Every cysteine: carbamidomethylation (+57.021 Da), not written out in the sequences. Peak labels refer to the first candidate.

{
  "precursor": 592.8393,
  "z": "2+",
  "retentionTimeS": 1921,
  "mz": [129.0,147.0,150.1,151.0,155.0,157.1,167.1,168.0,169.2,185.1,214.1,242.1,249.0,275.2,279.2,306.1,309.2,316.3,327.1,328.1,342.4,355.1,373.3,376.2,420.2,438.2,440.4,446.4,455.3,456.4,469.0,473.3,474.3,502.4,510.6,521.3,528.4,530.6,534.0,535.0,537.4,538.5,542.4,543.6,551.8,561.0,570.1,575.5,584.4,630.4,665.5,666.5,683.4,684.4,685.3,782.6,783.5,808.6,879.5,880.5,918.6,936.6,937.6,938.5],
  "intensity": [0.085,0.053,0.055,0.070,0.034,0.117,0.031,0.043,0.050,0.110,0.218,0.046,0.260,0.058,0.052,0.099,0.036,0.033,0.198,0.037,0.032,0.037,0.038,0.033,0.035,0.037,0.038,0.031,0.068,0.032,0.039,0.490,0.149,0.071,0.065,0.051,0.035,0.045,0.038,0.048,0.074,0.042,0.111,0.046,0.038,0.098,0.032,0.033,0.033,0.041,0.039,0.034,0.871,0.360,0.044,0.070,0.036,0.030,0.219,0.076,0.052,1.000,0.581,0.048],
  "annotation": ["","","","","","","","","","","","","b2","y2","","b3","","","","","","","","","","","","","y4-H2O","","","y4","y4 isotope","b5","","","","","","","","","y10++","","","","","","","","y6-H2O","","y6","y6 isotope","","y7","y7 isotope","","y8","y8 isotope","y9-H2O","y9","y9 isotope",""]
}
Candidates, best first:
- TM[Oxidation]GPVPLPTKK	99%
Elemental formula: C53H93N13O15S | Precursor mass error: +0.5 ppm | Cleavages seen: 7 of 10 | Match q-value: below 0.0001 | Protein: Small ribosomal subunit protein uS10c (RPS10, Q9LK61) | Taxon: Arabidopsis thaliana | Precursor neutral mass: 1183.664 Da | Stretches of unproven order: P6-L7, P8-T9

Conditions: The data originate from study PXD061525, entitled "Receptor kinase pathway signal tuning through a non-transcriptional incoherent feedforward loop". The origin of the sample is Arabidopsis thaliana. Recorded for this sample: treatment: CLE45 peptide; material: roots; dose: 20 nM; time: 3 h treatment; extract: anti-GFP immunoprecipitate, gel lane 15-250 kDa. Digested with trypsin. Instrument | Orbitrap Fusion. MS2 resolution: low (0.5 m/z tolerance).